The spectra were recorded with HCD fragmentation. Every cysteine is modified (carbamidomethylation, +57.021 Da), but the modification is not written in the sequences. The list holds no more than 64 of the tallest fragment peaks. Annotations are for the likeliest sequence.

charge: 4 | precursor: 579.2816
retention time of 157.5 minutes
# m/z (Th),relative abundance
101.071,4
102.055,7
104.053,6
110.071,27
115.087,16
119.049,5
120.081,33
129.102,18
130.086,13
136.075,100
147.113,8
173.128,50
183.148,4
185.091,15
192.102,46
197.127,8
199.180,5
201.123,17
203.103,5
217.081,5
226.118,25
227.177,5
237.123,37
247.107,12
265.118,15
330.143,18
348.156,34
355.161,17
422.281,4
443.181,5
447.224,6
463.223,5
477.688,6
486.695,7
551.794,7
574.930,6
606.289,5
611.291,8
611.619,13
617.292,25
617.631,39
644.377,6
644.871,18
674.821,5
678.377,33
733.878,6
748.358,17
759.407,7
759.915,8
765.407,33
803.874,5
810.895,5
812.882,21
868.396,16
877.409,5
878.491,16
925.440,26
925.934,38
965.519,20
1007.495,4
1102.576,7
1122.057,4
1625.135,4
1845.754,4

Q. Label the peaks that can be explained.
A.
| m/z | ion |
|---|---|
| 147.113 | y1 |
| 678.377 | y5 |
| 765.407 | y6 |
| 878.491 | y7 |
| 965.519 | y8 |
| 1102.576 | y9 |
| 551.794 | y9^2+ |
| 674.821 | y11^2+ |
| 748.358 | y12^2+ |
| 812.882 | y13^2+ |
| 925.440 | y15^2+ |
| 617.292 | y15^3+ |
| 265.118 | b2 |
| 129.102 | y1-18 |
| 130.086 | y1-17 |
| 803.874 | y13-18^2+ |
| 868.396 | y14-17^2+ |
| 247.107 | b2-18 |
| 348.156 | b3-18 |
| 447.224 | b4-18 |
| 237.123 | a2 |
| 173.128 | int. TV-28 |
| 185.091 | int. SP |
| 197.127 | int. VP |
| 201.123 | int. TV |
| 203.103 | int. TT |
| 226.118 | int. PQ |
| 355.161 | int. PQE |
| 101.071 | immonium Q |
| 102.055 | immonium E |
| 104.053 | immonium M |
| 110.071 | immonium H |
| 120.081 | immonium F |
| 136.075 | immonium Y |
| 617.631 | y15^3+ isotope |
| 925.934 | y15^2+ isotope |

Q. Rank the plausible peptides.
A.
#1 YTTVPQEFMDHSISPFMRK - 0.99

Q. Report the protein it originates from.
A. Sulfotransferase 1A1 (SULT1A1, P50225), residues 240 to 258.

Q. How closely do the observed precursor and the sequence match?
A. Calculation gives m/z 579.2803, hence an error of +2.2 ppm.

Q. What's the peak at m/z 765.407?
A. m/z 765.407 represents y6, namely the last 6 residues (SPFMRK), charge 1+.